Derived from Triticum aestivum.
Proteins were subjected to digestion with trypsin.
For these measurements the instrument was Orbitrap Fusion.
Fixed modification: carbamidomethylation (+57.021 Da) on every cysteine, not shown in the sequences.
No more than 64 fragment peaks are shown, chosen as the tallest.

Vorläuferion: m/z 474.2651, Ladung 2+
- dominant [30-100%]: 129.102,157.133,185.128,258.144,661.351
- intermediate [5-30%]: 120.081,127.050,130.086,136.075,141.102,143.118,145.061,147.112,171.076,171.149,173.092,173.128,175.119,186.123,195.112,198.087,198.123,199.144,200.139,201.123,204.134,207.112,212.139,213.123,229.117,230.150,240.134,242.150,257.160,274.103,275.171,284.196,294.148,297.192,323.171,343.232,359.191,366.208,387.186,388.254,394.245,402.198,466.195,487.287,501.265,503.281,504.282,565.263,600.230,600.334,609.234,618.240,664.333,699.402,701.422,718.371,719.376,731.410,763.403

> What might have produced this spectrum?
ALVVVGDM[Oxidation]K (confidence 0.99)

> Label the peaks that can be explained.
mz,ion
129.10,y1-H2O
130.09,y1-NH3
147.11,y1
157.13,a2
185.13,b2
230.15,y2-CH4SO
284.20,b3
294.15,y2
402.20,y4-CH4SO
466.20,y4
501.27,y5-CH4SO
565.26,y5
600.33,y6-CH4SO
664.33,y6
699.40,y7-CH4SO
763.40,y7

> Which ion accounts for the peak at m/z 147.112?
Identity of m/z 147.112: y1 - the last residue (K), charge 1+.

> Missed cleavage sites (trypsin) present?
No, none.

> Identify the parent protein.
Small ribosomal subunit protein uS5c (CFC21_061520, A0A9R1GTV3), residues 189 to 197 (shared; other genes: 3).

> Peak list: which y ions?
y1, y2, y4, y5, y6 and y7.